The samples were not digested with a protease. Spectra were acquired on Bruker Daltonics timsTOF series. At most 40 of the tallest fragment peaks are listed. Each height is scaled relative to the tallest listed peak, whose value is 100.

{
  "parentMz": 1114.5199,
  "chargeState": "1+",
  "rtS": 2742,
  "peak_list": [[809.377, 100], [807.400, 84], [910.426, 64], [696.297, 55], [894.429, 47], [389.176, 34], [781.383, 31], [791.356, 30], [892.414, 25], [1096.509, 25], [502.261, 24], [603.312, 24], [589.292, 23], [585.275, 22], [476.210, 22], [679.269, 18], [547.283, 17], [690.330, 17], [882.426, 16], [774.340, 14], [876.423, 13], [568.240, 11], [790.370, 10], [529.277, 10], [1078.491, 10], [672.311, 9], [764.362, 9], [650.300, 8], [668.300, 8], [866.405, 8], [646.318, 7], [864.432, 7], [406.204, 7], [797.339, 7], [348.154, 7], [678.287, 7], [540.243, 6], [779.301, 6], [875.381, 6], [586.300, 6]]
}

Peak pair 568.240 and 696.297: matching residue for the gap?
The observed gap, 128.057, agrees with the residue mass of glutamine (Q), 128.059.

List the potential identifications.
GYSPYQLTW
Estimated confidence: 0.99

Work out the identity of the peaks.
348.154 = int. YSP | 389.176 = int. PYQ | 476.210 = int. SPYQ | 502.261 = int. PYQL | 529.277 = y4-H2O | 540.243 = a5 | 547.283 = y4 | 568.240 = b5 | 603.312 = int. PYQLT | 668.300 = a6 | 678.287 = b6-H2O | 679.269 = b6-NH3 | 696.297 = b6 | 781.383 = a7 | 790.370 = y6-NH3 | 791.356 = b7-H2O | 807.400 = y6 | 809.377 = b7 | 876.423 = y7-H2O | 882.426 = a8 | 892.414 = b8-H2O | 894.429 = y7 | 910.426 = b8 | 1096.509 = precursor-H2O

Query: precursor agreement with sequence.
The computed m/z is 1114.5204; the error is therefore -0.4 ppm.

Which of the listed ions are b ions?
b5, b6, b7 and b8.

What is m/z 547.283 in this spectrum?
The peak at m/z 547.283 is the ion y4, which here means the last 4 residues (QLTW), charge 1+.

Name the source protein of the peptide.
NF-kappa-B inhibitor alpha (NFKBIA, P25963), residues 250 to 258.